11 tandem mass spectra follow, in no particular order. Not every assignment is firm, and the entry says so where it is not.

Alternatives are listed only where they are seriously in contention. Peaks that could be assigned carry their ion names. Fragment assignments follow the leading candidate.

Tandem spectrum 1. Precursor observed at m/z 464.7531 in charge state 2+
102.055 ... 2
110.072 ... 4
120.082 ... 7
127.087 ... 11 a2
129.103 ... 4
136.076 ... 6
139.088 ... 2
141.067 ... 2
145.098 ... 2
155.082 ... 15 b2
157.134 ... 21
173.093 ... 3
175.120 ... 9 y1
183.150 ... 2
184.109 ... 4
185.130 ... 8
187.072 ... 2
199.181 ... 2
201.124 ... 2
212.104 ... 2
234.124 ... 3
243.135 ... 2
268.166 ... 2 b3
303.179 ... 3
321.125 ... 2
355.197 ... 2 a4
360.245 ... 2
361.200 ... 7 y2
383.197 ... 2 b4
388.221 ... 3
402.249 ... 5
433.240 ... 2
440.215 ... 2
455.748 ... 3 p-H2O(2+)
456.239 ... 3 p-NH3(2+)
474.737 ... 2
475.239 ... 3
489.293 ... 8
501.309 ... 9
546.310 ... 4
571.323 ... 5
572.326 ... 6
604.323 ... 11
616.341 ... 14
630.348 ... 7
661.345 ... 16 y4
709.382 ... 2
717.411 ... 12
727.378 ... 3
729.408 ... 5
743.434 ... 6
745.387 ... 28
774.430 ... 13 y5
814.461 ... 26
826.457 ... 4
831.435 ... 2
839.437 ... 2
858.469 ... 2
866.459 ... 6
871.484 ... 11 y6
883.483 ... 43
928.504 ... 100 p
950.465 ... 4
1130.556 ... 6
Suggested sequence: GPLDK[Carbamidomethyl]WR - 45%; alternatively GPLD[Carbamidomethyl]KWR - 25%
Same sequence; the site is what is uncertain.

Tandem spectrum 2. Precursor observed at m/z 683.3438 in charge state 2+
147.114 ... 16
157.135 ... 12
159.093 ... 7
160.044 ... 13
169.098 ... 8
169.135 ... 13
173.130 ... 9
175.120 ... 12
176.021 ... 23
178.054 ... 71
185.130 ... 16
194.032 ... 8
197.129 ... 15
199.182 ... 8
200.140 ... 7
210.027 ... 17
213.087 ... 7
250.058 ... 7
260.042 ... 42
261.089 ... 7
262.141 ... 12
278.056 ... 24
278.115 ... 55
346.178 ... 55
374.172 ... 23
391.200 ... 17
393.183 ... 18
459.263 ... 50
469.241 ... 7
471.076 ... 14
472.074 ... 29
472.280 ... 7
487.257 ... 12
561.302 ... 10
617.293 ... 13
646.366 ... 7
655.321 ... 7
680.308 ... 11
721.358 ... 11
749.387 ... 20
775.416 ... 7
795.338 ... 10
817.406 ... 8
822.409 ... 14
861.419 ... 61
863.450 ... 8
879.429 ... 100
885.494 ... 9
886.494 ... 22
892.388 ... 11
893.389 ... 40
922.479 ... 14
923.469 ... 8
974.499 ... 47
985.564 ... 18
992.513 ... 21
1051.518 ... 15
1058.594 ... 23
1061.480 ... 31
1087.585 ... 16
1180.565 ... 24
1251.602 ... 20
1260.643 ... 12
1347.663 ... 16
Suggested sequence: unknown

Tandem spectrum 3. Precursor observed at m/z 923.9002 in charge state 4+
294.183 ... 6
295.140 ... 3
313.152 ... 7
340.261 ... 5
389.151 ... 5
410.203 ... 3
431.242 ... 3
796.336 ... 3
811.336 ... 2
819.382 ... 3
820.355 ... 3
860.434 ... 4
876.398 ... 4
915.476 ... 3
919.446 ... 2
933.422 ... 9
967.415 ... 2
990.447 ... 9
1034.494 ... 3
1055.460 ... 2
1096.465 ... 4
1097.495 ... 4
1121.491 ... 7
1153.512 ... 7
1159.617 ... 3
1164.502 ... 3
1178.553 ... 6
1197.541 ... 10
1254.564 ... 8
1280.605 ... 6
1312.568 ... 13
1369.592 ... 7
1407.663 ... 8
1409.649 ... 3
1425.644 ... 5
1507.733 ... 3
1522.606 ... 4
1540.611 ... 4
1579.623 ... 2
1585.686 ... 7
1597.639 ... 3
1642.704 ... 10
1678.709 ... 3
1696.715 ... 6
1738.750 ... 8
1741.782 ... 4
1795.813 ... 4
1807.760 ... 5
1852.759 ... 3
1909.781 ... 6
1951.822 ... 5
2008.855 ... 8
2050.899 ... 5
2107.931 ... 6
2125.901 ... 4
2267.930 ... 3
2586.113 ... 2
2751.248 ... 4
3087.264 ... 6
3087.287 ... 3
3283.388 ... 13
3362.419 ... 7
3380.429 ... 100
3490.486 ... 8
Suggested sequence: unknown

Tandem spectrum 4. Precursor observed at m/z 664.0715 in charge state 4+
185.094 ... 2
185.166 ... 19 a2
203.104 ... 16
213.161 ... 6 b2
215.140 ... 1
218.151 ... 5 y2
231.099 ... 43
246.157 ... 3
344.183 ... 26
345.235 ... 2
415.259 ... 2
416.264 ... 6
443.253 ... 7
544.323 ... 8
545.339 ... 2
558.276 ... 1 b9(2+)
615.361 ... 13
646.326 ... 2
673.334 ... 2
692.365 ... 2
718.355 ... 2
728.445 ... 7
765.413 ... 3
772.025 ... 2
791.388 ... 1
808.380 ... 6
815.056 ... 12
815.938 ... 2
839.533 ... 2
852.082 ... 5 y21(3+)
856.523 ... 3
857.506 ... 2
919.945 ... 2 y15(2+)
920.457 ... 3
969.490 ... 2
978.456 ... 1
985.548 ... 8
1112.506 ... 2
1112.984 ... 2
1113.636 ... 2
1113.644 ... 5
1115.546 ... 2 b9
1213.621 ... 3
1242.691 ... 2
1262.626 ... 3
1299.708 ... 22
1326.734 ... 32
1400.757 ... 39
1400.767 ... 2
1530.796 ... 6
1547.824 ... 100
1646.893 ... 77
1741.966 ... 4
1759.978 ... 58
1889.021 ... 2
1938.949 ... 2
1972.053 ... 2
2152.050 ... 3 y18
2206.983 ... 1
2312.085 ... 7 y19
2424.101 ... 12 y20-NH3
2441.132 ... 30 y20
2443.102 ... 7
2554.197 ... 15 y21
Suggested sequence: VIEC[Carbamidomethyl]DVVK[Carbamidomethyl]DYAFVHMEKEADAK - 20%; alternatively VIEC[Carbamidomethyl]DVVKDYAFVHMEK[Carbamidomethyl]EADAK - 5%; alternatively VIEC[Carbamidomethyl]DVVKDYAFVHM[Carbamidomethyl]EKEADAK - 5%
Same sequence; the site is what is uncertain.

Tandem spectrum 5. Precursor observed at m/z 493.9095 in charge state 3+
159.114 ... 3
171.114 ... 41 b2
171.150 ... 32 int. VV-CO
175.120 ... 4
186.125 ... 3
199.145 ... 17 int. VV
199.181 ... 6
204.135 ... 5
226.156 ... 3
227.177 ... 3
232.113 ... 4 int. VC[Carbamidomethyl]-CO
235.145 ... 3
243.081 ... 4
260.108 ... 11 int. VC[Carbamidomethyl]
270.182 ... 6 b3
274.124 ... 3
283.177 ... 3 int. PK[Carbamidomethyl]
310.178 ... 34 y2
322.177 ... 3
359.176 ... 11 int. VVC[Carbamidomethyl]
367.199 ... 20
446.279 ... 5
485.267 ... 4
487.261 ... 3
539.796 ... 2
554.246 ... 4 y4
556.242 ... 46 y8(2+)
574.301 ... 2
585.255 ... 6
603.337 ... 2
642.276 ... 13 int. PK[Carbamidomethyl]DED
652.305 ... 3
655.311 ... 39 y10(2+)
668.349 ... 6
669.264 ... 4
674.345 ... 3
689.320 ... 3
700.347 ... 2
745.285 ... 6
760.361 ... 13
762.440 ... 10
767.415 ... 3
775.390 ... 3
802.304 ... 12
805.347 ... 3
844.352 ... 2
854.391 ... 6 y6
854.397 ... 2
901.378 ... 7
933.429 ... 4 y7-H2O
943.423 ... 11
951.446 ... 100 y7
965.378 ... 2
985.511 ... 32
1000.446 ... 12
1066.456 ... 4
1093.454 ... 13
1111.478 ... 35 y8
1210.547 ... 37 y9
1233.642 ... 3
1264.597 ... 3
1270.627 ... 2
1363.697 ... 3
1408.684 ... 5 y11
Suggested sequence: AVVVC[Carbamidomethyl]PK[Carbamidomethyl]DEDYK - 70%

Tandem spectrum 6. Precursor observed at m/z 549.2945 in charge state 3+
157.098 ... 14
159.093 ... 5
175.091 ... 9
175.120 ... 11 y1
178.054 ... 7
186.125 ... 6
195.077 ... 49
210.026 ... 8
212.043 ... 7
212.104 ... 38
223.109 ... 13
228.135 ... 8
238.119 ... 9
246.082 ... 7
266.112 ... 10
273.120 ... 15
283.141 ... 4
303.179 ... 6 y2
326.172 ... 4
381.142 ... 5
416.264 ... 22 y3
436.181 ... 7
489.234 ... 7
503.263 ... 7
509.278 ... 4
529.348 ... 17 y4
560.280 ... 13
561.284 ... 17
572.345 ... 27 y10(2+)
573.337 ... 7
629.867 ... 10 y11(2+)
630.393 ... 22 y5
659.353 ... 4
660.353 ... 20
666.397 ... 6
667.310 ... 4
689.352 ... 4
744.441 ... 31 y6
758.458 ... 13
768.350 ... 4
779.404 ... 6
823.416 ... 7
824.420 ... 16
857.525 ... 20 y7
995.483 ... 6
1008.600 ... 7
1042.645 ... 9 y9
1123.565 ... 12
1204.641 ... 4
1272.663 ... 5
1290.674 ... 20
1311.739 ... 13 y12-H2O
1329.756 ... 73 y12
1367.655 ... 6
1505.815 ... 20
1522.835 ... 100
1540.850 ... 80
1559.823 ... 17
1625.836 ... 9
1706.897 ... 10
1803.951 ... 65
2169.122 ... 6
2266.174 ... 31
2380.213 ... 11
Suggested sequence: [Carbamidomethyl]-QMADTGKLNTLLQR - 70%; alternatively QM[Carbamidomethyl]ADTGKLNTLLQR - 5%
Same sequence; the site is what is uncertain.

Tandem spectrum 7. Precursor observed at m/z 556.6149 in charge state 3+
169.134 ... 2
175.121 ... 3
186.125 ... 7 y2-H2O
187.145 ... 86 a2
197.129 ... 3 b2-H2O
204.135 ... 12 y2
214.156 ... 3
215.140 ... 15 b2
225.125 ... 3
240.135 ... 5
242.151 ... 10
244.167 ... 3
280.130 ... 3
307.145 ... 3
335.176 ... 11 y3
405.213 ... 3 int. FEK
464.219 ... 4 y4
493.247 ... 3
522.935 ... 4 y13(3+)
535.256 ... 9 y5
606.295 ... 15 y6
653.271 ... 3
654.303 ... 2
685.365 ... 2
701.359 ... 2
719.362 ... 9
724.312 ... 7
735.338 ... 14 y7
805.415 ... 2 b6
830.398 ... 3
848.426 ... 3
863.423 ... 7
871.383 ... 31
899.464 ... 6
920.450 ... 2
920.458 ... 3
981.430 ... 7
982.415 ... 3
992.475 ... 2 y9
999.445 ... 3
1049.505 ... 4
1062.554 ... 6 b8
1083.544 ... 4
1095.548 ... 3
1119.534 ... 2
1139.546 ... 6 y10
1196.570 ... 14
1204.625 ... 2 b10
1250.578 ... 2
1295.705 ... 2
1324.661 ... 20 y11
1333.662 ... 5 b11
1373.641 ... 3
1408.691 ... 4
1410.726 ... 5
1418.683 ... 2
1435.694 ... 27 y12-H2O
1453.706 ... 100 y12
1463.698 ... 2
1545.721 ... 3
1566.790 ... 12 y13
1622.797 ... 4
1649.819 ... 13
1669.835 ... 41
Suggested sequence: TIEK[Carbamidomethyl]FEKEAAEMGK - 60%; alternatively TIEKFE[Carbamidomethyl]KEAAEMGK - 5%; alternatively TIE[Carbamidomethyl]KFEKEAAEMGK - 5%
Same sequence; the site is what is uncertain.

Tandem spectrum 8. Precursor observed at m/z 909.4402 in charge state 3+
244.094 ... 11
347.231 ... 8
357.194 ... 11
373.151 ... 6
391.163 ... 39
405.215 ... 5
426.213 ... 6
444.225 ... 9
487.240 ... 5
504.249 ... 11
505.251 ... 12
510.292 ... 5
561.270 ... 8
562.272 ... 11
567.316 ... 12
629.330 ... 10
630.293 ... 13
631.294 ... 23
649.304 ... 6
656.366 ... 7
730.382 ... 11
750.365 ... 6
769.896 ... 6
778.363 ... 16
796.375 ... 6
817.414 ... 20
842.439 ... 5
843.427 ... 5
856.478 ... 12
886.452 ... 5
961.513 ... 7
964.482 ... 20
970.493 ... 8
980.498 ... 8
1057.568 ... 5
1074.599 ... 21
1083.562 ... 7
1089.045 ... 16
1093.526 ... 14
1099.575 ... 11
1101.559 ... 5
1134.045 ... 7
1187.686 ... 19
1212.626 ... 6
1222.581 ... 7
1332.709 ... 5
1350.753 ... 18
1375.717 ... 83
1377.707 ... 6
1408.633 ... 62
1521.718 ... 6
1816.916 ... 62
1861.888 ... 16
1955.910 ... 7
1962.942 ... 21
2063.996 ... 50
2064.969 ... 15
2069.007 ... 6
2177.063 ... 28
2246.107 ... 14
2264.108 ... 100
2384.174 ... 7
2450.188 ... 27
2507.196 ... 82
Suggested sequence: none found

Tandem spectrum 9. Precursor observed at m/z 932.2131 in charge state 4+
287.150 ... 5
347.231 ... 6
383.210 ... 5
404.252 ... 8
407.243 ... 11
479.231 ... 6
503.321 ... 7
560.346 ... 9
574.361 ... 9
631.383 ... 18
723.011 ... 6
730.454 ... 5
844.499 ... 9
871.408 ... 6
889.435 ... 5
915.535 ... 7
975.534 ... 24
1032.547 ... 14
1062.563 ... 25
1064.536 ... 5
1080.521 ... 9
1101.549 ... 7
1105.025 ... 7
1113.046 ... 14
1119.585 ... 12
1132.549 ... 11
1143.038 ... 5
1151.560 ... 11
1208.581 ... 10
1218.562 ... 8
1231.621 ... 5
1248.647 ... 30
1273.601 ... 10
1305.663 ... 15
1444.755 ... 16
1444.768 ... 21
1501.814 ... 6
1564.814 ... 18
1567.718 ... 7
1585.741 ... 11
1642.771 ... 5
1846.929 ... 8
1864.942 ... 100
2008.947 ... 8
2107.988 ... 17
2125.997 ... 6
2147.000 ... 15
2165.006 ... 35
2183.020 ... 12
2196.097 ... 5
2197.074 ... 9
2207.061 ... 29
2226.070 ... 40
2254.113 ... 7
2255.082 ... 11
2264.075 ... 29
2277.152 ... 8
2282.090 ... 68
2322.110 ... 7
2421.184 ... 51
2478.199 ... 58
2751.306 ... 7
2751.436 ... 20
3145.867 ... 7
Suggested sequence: no peptide assigned

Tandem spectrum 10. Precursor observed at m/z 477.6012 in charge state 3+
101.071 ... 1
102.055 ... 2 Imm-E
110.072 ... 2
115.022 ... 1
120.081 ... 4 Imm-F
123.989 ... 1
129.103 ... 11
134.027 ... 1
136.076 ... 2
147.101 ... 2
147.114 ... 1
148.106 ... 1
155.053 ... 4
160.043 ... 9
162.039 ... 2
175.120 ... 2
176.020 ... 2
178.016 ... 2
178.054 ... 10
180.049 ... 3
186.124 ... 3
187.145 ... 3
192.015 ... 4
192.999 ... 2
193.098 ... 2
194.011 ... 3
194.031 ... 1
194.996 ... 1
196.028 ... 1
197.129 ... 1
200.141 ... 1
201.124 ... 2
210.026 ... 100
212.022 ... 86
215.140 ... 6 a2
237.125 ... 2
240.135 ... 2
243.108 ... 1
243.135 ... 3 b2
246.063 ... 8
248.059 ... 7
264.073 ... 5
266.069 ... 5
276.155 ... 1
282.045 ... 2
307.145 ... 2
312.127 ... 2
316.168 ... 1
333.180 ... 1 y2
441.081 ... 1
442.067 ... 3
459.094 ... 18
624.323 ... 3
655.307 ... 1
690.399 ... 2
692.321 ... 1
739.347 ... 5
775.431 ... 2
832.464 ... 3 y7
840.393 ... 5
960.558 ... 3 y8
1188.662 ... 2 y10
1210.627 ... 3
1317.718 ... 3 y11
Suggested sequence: IEVEKPFAIAK[Carbamidomethyl]E - 15%; alternatively IEVEK[Carbamidomethyl]PFAIAKE - 15%
Same sequence; the site is what is uncertain.

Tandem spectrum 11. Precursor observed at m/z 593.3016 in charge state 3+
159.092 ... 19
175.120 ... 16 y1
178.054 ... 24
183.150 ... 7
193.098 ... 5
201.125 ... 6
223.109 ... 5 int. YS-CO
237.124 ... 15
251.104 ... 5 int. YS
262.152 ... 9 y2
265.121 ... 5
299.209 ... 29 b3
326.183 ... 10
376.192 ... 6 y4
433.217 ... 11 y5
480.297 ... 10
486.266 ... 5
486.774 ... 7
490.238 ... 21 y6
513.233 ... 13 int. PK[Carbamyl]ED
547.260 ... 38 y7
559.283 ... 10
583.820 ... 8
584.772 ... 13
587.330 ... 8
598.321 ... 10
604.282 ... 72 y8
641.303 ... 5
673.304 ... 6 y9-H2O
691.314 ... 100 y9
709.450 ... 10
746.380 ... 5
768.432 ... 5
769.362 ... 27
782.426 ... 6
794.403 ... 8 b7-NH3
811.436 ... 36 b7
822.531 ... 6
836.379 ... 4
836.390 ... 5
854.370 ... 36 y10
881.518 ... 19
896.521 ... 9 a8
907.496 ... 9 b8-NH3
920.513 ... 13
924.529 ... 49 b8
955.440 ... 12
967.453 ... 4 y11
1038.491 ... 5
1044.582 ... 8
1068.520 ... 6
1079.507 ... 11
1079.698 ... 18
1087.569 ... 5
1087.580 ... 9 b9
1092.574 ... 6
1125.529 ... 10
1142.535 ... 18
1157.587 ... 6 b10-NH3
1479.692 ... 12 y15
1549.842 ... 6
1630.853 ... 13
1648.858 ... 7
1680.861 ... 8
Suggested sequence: KAVPK[Carbamyl]EDIYSGGGGGGSR - 90%
PTMs: carbamylation on K5; Protein's organism: Homo sapiens

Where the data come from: Biological source: Homo sapiens. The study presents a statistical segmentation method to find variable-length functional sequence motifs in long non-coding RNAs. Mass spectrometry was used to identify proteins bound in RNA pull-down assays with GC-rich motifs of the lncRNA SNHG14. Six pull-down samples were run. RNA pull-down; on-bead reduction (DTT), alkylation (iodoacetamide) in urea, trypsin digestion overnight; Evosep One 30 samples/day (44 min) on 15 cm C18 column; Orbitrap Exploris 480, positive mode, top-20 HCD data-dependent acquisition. Proteolysis was carried out with trypsin. Data were collected on Orbitrap Exploris 480. Fragments with a clear isotope pattern were recalculated as singly charged ions.